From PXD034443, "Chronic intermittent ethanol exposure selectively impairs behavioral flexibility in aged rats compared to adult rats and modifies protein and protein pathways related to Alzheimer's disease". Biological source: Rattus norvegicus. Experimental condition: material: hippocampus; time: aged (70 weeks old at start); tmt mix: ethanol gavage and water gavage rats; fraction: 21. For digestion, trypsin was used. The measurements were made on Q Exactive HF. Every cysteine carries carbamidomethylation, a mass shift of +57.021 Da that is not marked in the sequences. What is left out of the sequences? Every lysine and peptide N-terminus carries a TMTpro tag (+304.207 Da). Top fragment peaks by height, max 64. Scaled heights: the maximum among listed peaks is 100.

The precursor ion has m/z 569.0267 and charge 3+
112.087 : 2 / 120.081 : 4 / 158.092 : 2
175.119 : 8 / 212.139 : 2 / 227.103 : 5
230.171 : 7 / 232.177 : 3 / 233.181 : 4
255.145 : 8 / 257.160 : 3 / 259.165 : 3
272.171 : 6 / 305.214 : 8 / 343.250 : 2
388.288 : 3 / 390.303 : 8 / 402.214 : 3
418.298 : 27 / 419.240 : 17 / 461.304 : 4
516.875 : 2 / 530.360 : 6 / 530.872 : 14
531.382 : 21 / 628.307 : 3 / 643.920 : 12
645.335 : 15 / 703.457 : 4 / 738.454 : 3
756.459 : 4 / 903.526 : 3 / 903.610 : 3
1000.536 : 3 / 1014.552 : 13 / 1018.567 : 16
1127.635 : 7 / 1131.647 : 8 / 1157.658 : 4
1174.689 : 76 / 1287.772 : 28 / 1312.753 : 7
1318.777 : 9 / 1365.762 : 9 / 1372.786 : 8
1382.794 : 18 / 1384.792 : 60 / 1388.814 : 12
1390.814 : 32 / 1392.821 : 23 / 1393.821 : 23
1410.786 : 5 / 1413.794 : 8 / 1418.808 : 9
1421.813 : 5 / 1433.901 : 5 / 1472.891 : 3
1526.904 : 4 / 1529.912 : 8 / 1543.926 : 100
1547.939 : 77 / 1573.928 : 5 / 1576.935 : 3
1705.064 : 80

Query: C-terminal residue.
The residue is arginine (R).

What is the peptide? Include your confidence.
1) IIPKPEFPR | 0.99

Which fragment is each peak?
112.087 -> imm(R-NH3), 120.081 -> imm(F), 158.092 -> y1-NH3, 175.119 -> y1, 255.145 -> y2-NH3, 272.171 -> y2, 305.214 -> whole tag, 390.303 -> a1, 402.214 -> y3-NH3, 418.298 -> b1, 419.240 -> y3, 530.872 -> b4++, 531.382 -> b2, 628.307 -> y5-NH3, 643.920 -> b6++, 645.335 -> y5, 756.459 -> int PKPE, 903.526 -> int PKPEF, 1157.658 -> y7-NH3, 1174.689 -> y7, 1287.772 -> y8, 1433.901 -> b7, 1705.064 -> parent

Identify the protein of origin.
Large ribosomal subunit protein uL24m (Mrpl24, Q66H47), residues 153 to 161.

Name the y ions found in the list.
y1, y2, y3, y5, y7 and y8.

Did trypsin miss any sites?
Zero.

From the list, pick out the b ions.
b1, b2, b4, b6 and b7.